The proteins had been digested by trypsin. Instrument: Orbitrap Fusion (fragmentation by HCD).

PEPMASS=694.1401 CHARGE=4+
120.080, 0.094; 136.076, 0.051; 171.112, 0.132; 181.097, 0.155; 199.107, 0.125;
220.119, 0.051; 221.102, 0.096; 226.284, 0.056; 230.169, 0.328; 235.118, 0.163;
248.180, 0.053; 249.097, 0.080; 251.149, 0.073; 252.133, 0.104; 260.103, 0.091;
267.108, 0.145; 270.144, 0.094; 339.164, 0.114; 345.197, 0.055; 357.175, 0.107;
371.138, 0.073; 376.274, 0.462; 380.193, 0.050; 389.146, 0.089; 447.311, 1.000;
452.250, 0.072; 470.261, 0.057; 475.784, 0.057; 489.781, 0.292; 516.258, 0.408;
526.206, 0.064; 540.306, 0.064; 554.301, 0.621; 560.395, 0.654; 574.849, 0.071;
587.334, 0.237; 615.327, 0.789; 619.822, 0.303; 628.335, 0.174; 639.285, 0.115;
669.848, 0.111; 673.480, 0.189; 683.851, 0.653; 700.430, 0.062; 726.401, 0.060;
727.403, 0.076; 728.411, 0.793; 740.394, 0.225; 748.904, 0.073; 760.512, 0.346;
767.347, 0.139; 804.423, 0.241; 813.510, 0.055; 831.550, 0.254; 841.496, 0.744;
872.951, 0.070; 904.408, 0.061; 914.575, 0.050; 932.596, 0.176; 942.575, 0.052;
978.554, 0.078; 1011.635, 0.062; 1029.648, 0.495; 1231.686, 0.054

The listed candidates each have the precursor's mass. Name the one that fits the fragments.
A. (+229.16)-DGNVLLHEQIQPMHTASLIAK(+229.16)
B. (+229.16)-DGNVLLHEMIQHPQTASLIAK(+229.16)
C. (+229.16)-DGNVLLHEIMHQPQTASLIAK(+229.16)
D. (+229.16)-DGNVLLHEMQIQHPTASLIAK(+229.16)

D, sequence (+229.16)-DGNVLLHEMQIQHPTASLIAK(+229.16).

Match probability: 99%
Assignments: internal PT-CO at 171.112, internal PT-H2O at 181.097, internal PT at 199.107, whole tag at 230.169, internal HP at 235.118, internal HE-H2O at 249.097, internal LH at 251.149, internal PTA-H2O at 252.133, internal MQ at 260.103, internal HE at 267.108, internal PTA at 270.144, b1 at 345.197, internal PTAS at 357.175, internal EMQ-H2O at 371.138, y1 at 376.274, internal LHE at 380.193, internal EMQ at 389.146, y2 at 447.311, internal PTASL at 470.261, b7 2+ at 489.781, b3 at 516.258, internal HEMQ at 526.206, b8 2+ at 554.301, y3 at 560.395, y9-H2O 2+ at 574.849, a4 at 587.334, b4 at 615.327, b9 2+ at 619.822, y4 at 673.480, b10 2+ at 683.851, b5 at 728.411, b11 2+ at 740.394, y5 at 760.512, b12 2+ at 804.423, y6 at 831.550, b6 at 841.496, b13 2+ at 872.951, y7 at 932.596, b7 at 978.554, y8-H2O at 1011.635, y8 at 1029.648